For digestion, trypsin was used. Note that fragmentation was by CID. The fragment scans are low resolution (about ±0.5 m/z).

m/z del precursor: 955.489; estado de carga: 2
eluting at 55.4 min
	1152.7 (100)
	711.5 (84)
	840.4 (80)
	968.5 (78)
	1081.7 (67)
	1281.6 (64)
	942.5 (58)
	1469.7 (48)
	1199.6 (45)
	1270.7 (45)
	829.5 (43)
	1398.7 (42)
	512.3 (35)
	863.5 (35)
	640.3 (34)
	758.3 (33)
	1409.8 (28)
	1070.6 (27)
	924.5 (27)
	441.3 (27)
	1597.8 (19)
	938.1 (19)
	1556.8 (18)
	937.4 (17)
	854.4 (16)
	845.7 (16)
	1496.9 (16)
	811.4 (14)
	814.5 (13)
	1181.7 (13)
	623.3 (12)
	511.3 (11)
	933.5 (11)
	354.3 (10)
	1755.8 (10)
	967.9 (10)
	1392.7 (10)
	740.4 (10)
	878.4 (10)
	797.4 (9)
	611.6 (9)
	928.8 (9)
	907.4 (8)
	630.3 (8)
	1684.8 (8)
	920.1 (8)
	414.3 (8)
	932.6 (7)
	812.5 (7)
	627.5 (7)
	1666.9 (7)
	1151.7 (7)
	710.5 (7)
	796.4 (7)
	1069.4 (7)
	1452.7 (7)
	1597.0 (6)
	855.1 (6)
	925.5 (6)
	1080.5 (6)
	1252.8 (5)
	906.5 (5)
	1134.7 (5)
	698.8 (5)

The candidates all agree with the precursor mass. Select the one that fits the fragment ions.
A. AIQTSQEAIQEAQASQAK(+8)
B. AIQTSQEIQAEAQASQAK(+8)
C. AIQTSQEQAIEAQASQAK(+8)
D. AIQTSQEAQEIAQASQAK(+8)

A
For the b and y ions, the match counts are 27 for A, 23 for B, 23 for C and 23 for D.

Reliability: very high, 99%
Peak assignments:
mz,ion
354.3,y3
441.3,y4
512.3,y5
640.3,y6
711.5,y7
840.4,y8
968.5,y9
1081.7,y10
1152.7,y11
1281.6,y12
1409.8,y13
1496.9,y14
1597.8,y15
863.5,y16 2+
920.1,y17 2+
414.3,b4
758.3,b7
829.5,b8
942.5,b9
1070.6,b10
1199.6,b11
1270.7,b12
1398.7,b13
1469.7,b14
1556.8,b15
1684.8,b16
1755.8,b17
623.3,y6-NH3
1134.7,y11-H2O
1392.7,y13-NH3
740.4,b7-H2O
811.4,b8-H2O
924.5,b9-H2O
1181.7,b11-H2O
1452.7,b14-NH3
1666.9,b16-H2O